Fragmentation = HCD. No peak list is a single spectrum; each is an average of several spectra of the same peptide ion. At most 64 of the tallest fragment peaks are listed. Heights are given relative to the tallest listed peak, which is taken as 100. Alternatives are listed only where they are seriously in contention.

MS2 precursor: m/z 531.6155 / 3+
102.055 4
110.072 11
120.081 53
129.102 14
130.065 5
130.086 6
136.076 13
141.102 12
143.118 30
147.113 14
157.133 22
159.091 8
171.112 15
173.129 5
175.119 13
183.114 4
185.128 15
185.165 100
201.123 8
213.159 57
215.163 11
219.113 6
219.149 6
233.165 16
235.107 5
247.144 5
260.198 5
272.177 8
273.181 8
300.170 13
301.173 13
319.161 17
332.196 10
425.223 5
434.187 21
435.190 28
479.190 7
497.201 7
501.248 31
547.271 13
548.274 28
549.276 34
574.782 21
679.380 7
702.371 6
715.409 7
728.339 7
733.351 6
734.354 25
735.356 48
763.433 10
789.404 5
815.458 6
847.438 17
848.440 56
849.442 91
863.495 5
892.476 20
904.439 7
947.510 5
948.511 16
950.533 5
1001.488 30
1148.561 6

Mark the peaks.
147.113 y1+ +K; 789.404 y6+; 904.439 y7+ +D; 1001.488 y8+ +P; 501.248 y8++; 1148.561 y9+ +F; 574.782 y9++; 185.128 b2+ +LA; 332.196 b3+ +F; 129.102 y1-H2O+; 130.086 y1-NH3+; 157.133 a2+; 102.055 E immonium; 120.081 F immonium

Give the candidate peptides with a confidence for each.
LAFLFPDEEERVK - 0.99

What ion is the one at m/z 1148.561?
The ion at m/z 1148.561 is y9+, corresponding to the last 9 residues (FPDEEERVK), charge 1+.

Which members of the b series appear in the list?
b2 and b3.